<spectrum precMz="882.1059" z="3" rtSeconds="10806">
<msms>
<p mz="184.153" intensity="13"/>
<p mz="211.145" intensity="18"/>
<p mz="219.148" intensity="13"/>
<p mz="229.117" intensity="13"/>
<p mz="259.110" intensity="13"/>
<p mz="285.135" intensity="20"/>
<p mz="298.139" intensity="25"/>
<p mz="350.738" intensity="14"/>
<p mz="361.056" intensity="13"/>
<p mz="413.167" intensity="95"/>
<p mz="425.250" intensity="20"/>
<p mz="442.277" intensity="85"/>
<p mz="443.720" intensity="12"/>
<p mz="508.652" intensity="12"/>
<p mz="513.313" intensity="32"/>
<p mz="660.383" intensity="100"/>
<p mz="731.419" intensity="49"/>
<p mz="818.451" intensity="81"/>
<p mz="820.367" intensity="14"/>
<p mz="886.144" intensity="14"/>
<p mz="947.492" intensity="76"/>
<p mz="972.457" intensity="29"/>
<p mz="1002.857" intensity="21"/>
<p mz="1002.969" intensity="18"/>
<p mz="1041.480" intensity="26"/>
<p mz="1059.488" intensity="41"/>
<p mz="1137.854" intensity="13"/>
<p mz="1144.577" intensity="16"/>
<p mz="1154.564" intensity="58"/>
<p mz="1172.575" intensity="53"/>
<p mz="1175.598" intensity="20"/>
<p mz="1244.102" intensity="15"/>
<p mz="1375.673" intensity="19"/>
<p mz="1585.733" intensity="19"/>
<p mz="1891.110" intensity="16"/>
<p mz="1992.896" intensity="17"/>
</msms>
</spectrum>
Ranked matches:
1. VSWSLDHFSIPAEDLESAFAPLGR	0.90
Elemental formula: C121H178N30O37; Calculated monoisotopic mass: 2643.2969 Da; Bonds covered: 11 of 23; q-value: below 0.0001; Observed mass: 2643.296 Da
Fragment matches: 211.145 (internal-IP); 229.117 (internal-LD); 285.135 (internal-HF); 298.139 (internal-PAE); 413.167 (internal-PAED); 425.250 (y4-NH3); 442.277 (y4); 513.313 (y5); 660.383 (y6); 731.419 (y7); 818.451 (y8); 947.492 (y9); 972.457 (b8); 1041.480 (b9-H2O); 1059.488 (b9); 1144.577 (a10); 1154.564 (b10-H2O); 1172.575 (b10); 1175.598 (y11); 1375.673 (y13)

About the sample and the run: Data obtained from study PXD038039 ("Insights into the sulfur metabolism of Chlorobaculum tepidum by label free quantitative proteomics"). This sample is of Chlorobaculum tepidum TLS origin. Sample conditions: material: whole cell lysate; time: 40 hours post incubation. Enzyme used for proteolysis: trypsin. The method of fragmentation was HCD.